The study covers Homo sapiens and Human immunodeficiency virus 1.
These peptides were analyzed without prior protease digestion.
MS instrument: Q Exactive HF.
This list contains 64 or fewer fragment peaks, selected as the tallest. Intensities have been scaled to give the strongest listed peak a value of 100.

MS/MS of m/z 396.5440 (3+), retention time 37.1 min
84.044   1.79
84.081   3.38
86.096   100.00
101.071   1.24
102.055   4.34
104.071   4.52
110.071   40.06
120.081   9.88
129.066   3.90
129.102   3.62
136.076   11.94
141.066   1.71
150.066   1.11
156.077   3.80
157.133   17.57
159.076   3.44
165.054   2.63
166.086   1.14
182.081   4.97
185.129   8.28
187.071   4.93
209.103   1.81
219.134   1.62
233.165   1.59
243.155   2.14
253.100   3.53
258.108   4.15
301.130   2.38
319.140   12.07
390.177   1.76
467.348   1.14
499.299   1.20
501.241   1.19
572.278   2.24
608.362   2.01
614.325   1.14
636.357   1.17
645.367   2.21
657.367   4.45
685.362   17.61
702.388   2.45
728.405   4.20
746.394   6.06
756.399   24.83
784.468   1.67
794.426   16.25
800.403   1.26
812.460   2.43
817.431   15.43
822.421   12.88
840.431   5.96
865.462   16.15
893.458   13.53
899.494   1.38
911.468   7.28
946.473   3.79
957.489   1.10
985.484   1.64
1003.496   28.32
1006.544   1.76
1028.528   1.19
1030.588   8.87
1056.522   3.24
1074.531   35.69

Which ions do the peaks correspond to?
84.044  imm(E-H2O)
86.096  imm(L/I)
101.071  int AG-CO
102.055  imm(E)
110.071  imm(H)
129.066  int AG
136.076  imm(Y)
141.066  int AS-H2O
157.133  a2
159.076  int AS
182.081  y1
185.129  b2
187.071  int GE
209.103  int AH
258.108  int AGE
301.130  y2-H2O
319.140  y2
390.177  y3
657.367  a7
685.362  b7
746.394  y6
800.403  y7-NH3
817.431  y7
946.473  y8
985.484  y9-H2O
1003.496  y9
1006.544  b10
1056.522  y10-H2O
1074.531  y10

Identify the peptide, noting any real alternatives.
- IAGEASRLAHY [0.99]

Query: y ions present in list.
y1, y2, y3, y6, y7, y8, y9 and y10.

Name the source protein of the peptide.
Histone H2B type 1-D (H2BC5, P58876, Homo sapiens), residues 74 to 84; number of other genes with the same peptide: 12.

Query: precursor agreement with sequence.
A theoretical m/z of 396.5438 puts the error at +0.6 ppm.

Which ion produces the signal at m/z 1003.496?
Assignment for m/z 1003.496: y9, i.e. the last 9 residues (GEASRLAHY), charge 1+.